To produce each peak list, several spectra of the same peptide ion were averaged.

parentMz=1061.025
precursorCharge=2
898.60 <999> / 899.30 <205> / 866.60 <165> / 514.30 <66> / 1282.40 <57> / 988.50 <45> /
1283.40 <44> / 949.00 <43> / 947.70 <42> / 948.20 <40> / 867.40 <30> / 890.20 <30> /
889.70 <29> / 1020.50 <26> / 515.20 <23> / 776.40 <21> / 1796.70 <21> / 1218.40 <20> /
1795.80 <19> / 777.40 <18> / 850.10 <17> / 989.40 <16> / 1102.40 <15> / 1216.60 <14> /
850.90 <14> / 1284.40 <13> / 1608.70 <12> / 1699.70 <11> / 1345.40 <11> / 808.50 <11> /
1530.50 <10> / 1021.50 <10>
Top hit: LLVPPAWQNNPDM(ox)DPELR [very strong]
Matched intensity: 58% | Organism: Escherichia coli
Fragment annotation:
898.60: y15 2+
514.30: y4
988.50: y8
948.20: y16 2+
515.20: y4 iso1
776.40: y6
989.40: y8 iso1

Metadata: Source organism: Escherichia coli. Which fragmentation method? CID. Expect fragment mass errors of up to 0.5 m/z.